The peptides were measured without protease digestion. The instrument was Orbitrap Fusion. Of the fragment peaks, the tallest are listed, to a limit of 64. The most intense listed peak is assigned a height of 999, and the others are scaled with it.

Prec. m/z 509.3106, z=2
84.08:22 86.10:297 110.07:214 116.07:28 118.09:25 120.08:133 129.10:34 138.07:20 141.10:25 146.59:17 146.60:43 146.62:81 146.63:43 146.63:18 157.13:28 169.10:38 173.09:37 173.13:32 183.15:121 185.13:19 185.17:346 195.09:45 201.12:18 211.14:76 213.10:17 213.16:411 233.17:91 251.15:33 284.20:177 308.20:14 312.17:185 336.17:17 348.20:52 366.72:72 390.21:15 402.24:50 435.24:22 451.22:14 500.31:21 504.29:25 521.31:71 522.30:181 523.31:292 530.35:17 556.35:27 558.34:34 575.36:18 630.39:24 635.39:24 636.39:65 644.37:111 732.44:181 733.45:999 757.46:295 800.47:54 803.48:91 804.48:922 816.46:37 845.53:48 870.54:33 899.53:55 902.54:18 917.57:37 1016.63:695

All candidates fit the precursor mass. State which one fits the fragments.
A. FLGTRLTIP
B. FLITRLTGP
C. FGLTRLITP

The answer is B, FLITRLTGP. Ion matches (b and y): 4 for A, 7 for B and 3 for C.

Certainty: fairly confident, 90%
Competing matches: FLITRTLGP (doubtful, 5%)
Identified fragments (best match):
  116.07 y(1)
  173.09 y(2)
  644.37 y(6)
  757.46 y(7)
  870.54 y(8)
  845.53 b(7)
  902.54 b(8)
  233.17 a(2)
  500.31 prec-H2O²⁺
  86.10 L/I immonium
  120.08 F immonium
Probably co-isolated: VLAPLPLHGV, 2+, precursor 508.32. Ions: y(1) 118.09, b(2) 213.16, b(3) 284.20, y(3) 312.17, y(5) 522.30, y(6) 635.39, y(7) 732.44, y(8) 803.48